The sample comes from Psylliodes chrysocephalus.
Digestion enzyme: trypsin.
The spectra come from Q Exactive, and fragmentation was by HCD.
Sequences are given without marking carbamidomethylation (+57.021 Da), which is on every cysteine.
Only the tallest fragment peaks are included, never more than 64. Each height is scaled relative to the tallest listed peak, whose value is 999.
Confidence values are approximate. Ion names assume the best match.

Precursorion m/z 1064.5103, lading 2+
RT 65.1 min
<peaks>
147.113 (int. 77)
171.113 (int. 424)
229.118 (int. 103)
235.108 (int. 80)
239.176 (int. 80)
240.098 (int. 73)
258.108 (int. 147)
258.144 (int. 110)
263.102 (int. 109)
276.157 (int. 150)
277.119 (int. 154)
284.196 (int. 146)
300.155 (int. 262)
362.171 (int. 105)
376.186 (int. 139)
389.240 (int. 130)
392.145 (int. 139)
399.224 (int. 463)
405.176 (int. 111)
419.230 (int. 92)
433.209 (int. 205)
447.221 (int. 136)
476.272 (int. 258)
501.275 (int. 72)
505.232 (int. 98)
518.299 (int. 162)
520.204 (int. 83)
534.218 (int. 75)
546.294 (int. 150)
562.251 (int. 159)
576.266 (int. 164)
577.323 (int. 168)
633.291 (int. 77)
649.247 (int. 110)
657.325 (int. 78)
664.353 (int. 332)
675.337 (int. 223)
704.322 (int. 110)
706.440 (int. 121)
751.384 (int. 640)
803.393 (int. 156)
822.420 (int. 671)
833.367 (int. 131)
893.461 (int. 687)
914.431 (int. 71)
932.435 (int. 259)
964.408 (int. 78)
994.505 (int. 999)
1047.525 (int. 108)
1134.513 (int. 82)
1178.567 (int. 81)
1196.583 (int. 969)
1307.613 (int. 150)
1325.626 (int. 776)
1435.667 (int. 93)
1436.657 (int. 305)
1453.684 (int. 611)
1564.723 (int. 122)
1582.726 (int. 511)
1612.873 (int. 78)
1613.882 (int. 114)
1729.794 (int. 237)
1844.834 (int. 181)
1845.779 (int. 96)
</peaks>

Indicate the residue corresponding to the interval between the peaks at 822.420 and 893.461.
Difference 71.041, in line with alanine (A) (residue mass 71.037).

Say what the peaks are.
y1+ +K at 147.113 | y2+ +E at 276.157 | y3+ +L at 389.240 | y4+ +S at 476.272 | y5+ +T at 577.323 | y6+ +S at 664.353 | y7+ +S at 751.384 | y8+ +A at 822.420 | y9+ +A at 893.461 | y10+ +T at 994.505 | y12+ +MA at 1196.583 | y13+ +E at 1325.626 | y14+ +Q at 1453.684 | y15+ +E at 1582.726 | y16+ +F at 1729.794 | y17+ +D at 1844.834 | b2+ +VA at 171.113 | b3+ +L at 284.196 | b4+ +D at 399.224 | b5+ +F at 546.294 | b6+ +E at 675.337 | b7+ +Q at 803.393 | b8+ +E at 932.435 | b10+ +MA at 1134.513 | y2-H2O+ at 258.144 | y11-H2O+ at 1047.525 | y12-H2O+ at 1178.567 | y13-H2O+ at 1307.613 | y14-H2O+ at 1435.667 | y14-NH3+ at 1436.657 | y15-H2O+ at 1564.723 | b6-H2O+ at 657.325 | b8-H2O+ at 914.431 | a5+ at 518.299 | internal-LD at 229.118 | internal-DF-CO at 235.108 | internal-EQ-H2O at 240.098 | internal-EQ at 258.108 | internal-DF at 263.102 | internal-FE at 277.119 | internal-ALD at 300.155 | internal-LDF at 376.186 | internal-DFE at 392.145 | internal-FEQ at 405.176 | internal-ALDF at 447.221 | internal-LDFE at 505.232 | internal-DFEQ at 520.204 | internal-FEQE at 534.218

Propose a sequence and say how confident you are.
VALDFEQEMATAASSTSLEK, probability 99%

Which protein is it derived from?
Actin (PSYICH_LOCUS13795, A0A9P0D3M3), residues 220 to 239.

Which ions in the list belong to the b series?
b2, b3, b4, b5, b6, b7, b8 and b10.

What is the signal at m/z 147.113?
The identity of the m/z 147.113 peak is y1+: the last residue (K), charge 1+.